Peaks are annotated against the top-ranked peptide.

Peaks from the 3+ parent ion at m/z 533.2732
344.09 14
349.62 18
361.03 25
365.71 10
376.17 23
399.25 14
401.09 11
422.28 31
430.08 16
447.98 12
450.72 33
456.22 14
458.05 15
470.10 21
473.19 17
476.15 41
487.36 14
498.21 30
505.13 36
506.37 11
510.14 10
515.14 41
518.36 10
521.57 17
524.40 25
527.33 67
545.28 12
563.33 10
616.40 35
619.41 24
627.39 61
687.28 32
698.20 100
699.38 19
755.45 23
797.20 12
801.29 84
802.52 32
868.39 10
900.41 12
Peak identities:
ion	m/z
y2 +WR	361.03
y3 +H	498.21
y4 +E	627.39
y5 +A	698.20
y5++	349.62
y6 +V	797.20
y6++	399.25
y7++ +N	456.22
b2 +[+229.1629]-WE	545.28
b3 +A	616.40
b4 +A	687.28
b5 +N	801.29
b5++	401.09
b6 +V	900.41
b6++	450.72
b9++ +AEH	619.41
y2-NH3 or b4++	344.09
y5 isotope	699.38
Best candidate: [+229.1629]-WEAANVAEHWR - almost certain, 99%
Explained intensity: 53% | Backbone bonds with an ion: 8 of 10 | Precursor neutral mass: 1596.798 Da | Residues the ladder does not order: W1-E2, W10-R11

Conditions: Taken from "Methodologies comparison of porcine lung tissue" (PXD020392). Species sampled: Sus scrofa domesticus. Sample details: material: lung tissue; tmt mix: control and hydrogen sulfide inhalation lung samples; fraction: fraction 4. For digestion, trypsin was used. Mass spectrometer Orbitrap Fusion Lumos, fragmentation CID. Fragment tolerance: 0.5 m/z.